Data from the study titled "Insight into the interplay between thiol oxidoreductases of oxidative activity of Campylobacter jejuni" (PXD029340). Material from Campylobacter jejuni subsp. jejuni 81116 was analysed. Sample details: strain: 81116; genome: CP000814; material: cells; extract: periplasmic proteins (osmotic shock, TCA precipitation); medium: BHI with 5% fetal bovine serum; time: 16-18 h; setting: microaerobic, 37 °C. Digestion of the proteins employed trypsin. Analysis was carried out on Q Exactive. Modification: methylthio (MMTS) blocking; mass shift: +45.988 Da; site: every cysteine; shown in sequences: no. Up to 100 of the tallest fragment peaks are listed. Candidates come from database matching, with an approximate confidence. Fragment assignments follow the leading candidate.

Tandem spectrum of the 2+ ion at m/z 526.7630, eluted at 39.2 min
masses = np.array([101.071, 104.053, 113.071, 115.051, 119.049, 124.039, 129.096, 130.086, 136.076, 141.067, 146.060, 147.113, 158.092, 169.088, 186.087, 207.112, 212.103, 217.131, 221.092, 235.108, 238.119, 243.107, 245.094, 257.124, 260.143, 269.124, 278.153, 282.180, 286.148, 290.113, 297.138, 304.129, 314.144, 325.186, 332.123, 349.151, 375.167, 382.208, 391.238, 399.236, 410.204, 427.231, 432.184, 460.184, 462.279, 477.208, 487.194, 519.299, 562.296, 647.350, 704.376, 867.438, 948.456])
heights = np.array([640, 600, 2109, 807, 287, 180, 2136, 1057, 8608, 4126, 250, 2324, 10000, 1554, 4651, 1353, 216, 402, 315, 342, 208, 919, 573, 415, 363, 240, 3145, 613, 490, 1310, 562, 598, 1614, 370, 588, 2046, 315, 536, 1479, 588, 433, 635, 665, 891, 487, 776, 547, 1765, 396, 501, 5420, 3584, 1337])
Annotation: 101.07 imm Q; 104.05 imm M; 130.09 y1-NH3; 136.08 imm Y; 147.11 y1; 158.09 a2; 186.09 b2; 207.11 int AY-CO; 221.09 int YG; 235.11 int AY; 243.11 int GQG; 257.12 int QGA; 260.14 y2-H2O; 278.15 y2; 314.14 int GQGA; 332.12 b3-NH3; 349.15 b3; 391.24 y3; 462.28 y4; 519.30 y5; 647.35 y6; 704.38 y7; 867.44 y8
Proposed peptide: NAYGQGAIMK (confident, 99%)
Modifications: none; Chemical formula: C45H73N13O14S; Precursor error: -0.6 ppm; Intensity explained: 68%; Bond coverage: 8 of 9; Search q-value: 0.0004; Precursor neutral mass: 1051.511 Da; Order not fixed by the main ion series: N1-A2